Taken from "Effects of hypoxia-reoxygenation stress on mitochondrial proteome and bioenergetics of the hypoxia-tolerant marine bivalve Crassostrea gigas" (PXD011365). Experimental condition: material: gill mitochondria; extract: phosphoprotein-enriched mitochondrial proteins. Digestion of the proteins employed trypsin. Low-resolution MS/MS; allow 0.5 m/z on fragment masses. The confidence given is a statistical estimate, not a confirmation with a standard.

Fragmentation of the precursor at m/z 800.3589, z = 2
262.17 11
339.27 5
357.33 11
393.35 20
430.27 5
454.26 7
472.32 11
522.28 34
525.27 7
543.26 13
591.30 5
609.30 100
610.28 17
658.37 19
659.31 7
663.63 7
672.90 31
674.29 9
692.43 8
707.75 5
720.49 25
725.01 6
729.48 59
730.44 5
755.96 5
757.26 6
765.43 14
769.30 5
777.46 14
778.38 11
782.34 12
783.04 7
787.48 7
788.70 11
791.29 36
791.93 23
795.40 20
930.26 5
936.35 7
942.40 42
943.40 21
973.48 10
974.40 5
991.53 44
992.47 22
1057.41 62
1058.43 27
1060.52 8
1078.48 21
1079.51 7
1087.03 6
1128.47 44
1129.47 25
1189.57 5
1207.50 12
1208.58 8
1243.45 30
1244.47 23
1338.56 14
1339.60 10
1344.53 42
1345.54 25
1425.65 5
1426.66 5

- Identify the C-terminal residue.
  Arginine (R).

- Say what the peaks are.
  m/z 262.17: y2 +SR
m/z 393.35: y3 +M
m/z 522.28: y4 +E
m/z 609.30: y5 +S
m/z 795.40: y6 +W
m/z 942.40: y7 +F
m/z 1057.41: y8 +D
m/z 1128.47: y9 +A
m/z 1243.45: y10 +D
m/z 1344.53: y11 +T
m/z 672.90: y11^2
m/z 729.48: y12^2 +I
m/z 357.33: b4
m/z 472.32: b5 +D
m/z 543.26: b6 +A
m/z 658.37: b7 +D
m/z 991.53: b9 +FW
m/z 1078.48: b10 +S
m/z 1207.50: b11 +E
m/z 1338.56: b12 +M
m/z 1425.65: b13 +S
m/z 591.30: y5-H2O
m/z 720.49: y12-H2O^2
m/z 755.96: y13-H2O^2
m/z 339.27: b4-H2O
m/z 454.26: b5-H2O
m/z 525.27: b6-H2O
m/z 787.48: b8-H2O
m/z 973.48: b9-H2O
m/z 1060.52: b10-H2O
m/z 1189.57: b11-H2O
m/z 791.29: prec-H2O^2
m/z 610.28: y5 iso1
m/z 659.31: b7 iso1
m/z 943.40: y7 iso1
m/z 974.40: b9-H2O iso1
m/z 992.47: b9 iso1
m/z 1058.43: y8 iso1
m/z 1079.51: b10 iso1
m/z 1129.47: y9 iso1
m/z 1208.58: b11 iso1
m/z 1244.47: y10 iso1
m/z 1339.60: b12 iso1
m/z 1345.54: y11 iso1
m/z 1426.66: b13 iso1

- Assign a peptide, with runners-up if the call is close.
  AAITDADFWSEMSR (prob. 99%)

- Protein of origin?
  Sema domain-containing protein (A0A8W8LTF4), residues 1778 to 1791; it is shared, with other genes numbering 1.